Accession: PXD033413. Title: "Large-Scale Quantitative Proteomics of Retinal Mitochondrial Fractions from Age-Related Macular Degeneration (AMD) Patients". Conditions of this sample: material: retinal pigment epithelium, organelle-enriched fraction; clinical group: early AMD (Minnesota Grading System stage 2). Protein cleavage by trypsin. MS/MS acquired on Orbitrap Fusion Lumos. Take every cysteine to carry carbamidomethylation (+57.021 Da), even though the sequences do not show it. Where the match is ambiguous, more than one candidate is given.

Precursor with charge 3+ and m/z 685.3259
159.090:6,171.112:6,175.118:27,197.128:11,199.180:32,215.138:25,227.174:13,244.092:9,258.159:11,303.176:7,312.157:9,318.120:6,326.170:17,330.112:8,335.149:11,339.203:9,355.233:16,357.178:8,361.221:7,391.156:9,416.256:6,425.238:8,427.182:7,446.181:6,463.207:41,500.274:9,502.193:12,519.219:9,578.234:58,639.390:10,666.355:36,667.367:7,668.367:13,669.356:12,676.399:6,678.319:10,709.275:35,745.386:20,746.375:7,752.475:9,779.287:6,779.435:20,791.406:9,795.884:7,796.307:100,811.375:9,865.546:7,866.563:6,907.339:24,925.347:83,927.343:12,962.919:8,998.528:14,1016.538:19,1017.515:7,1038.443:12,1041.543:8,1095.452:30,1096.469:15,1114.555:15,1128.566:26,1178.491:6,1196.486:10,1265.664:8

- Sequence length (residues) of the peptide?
  Length: 17 residues.

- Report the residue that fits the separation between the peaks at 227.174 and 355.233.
  Difference 128.059, in line with glutamine (Q) (residue mass 128.059).

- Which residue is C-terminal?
  That is arginine (R).

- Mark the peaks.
  175.118 → y1
335.149 → y2
463.207 → y3
578.234 → y4
709.275 → y5
796.307 → y6
925.347 → y7
1095.452 → y9
227.174 → b2
355.233 → b3
745.386 → b6
1016.538 → b9
318.120 → y2-NH3
446.181 → y3-NH3
779.287 → y6-NH3
907.339 → y7-H2O
1178.491 → y10-H2O
998.528 → b9-H2O
199.180 → a2
171.112 → int GI
197.128 → int LT-H2O
215.138 → int LT
244.092 → int QD
357.178 → int QDL
519.219 → int QFQD

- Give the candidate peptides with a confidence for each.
  #1 LLQFQDLTGIESMDQCR - 99%

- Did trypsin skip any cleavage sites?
  None were missed.

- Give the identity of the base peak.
  It is y6 at m/z 796.307: the last 6 residues (SMDQCR), charge 1+.

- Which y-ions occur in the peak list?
  y1, y2, y3, y4, y5, y6, y7 and y9.